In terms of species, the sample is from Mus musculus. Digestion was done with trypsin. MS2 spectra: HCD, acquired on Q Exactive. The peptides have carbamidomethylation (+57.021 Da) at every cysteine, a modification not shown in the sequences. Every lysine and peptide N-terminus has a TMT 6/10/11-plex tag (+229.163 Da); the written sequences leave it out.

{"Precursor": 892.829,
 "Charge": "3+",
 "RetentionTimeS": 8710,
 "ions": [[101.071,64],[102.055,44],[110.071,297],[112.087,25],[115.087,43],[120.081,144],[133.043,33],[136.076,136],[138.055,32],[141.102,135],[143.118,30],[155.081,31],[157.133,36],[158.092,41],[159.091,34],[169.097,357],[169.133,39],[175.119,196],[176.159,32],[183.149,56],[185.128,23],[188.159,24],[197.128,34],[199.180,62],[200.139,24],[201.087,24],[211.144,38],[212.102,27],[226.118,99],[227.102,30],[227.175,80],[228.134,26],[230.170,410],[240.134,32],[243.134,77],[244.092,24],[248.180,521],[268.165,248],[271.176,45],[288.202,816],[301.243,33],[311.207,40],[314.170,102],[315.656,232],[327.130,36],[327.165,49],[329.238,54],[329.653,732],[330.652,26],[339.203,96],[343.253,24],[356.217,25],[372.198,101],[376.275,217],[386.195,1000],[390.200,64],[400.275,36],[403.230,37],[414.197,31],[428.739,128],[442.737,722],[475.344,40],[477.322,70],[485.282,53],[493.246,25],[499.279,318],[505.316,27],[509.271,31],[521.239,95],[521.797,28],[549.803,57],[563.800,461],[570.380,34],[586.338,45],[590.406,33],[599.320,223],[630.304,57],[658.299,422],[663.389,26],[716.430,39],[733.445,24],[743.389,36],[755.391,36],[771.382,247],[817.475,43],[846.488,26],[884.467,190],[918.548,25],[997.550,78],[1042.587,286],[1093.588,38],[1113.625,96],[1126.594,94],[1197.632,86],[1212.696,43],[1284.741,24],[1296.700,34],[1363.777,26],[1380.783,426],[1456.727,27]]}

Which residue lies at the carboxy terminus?
Arginine [R].

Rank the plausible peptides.
CMHLLLEAVPAVAPQTSILDLR (high)

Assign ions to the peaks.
[(175.12, "y1 +R"), (288.20, "y2 +L"), (403.23, "y3 +D"), (716.43, "y6 +SIL"), (817.48, "y7 +T"), (1042.59, "y9 +PQ"), (521.80, "y9^2"), (1113.63, "y10 +A"), (1212.70, "y11 +V"), (1380.78, "y13 +PA"), (390.20, "b1 +C"), (521.24, "b2 +M"), (658.30, "b3 +H"), (329.65, "b3^2"), (771.38, "b4 +L"), (386.20, "b4^2"), (884.47, "b5 +L"), (442.74, "b5^2"), (997.55, "b6 +L"), (499.28, "b6^2"), (1126.59, "b7 +E"), (563.80, "b7^2"), (1197.63, "b8 +A"), (599.32, "b8^2"), (1296.70, "b9 +V"), (158.09, "y1-NH3"), (271.18, "y2-NH3"), (493.25, "a2"), (630.30, "a3"), (743.39, "a4"), (141.10, "internal PA-CO"), (169.10, "internal PA"), (169.13, "internal VP-CO"), (197.13, "internal VP"), (199.18, "internal LL-CO"), (201.09, "internal EA"), (226.12, "internal PQ"), (227.18, "internal LL"), (243.13, "internal LE"), (268.17, "internal AVP"), (314.17, "internal LEA"), (327.17, "internal PQT"), (339.20, "internal AVPA"), (356.22, "internal LLE"), (414.20, "internal PQTS"), (101.07, "Imm-Q"), (102.06, "Imm-E"), (110.07, "Imm-H"), (112.09, "Imm-R-NH3"), (133.04, "Imm-C(cam)"), (230.17, "cleaved tag")]

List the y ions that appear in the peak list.
y1, y2, y3, y6, y7, y9, y10, y11 and y13.

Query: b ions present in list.
b1, b2, b3, b4, b5, b6, b7, b8 and b9.

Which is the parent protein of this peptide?
Peroxidasin homolog (Pxdn, Q3UQ28), residues 46 to 67.